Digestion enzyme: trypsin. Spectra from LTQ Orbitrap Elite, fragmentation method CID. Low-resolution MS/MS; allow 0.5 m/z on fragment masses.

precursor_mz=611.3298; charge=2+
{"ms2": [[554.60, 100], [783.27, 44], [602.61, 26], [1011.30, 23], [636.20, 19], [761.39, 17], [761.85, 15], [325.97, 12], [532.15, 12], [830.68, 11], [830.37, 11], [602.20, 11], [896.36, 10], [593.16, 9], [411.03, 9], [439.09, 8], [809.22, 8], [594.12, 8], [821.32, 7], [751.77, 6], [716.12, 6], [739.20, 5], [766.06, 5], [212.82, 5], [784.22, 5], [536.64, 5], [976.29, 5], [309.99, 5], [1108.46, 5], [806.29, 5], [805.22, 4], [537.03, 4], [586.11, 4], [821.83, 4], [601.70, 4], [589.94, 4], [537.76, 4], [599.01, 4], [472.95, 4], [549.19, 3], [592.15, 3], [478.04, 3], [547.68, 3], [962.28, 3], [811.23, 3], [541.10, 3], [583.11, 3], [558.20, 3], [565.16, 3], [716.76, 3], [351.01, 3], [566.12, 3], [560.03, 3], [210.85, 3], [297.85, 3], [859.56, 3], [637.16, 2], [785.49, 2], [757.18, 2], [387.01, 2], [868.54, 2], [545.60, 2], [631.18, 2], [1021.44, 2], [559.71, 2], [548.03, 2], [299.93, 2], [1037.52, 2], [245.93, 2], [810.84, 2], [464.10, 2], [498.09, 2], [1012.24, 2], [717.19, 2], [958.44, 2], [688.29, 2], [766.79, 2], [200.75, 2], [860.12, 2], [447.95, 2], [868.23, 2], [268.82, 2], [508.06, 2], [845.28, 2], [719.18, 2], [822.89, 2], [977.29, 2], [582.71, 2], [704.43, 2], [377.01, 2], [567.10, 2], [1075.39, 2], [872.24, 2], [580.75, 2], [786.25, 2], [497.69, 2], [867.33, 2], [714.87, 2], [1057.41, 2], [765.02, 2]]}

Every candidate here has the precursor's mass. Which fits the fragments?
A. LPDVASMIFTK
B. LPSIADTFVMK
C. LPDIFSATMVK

The peptide is LPDIFSATMVK (C).

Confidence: 99%
Identified fragments:
y4: 478.04
y5: 549.19
y6: 636.20
y7: 783.27
y8: 896.36
y9: 1011.30
y10: 1108.46
y10(2+): 554.60
b3: 325.97
b4: 439.09
b5: 586.11
b8: 845.28
b9: 976.29
b10: 1075.39
y5-17: 532.15
b10-18: 1057.41
a4: 411.03
a5: 558.20
prec-18(2+): 602.20
y6+i: 637.16
y7+i: 784.22
b9+i: 977.29
y9+i: 1012.24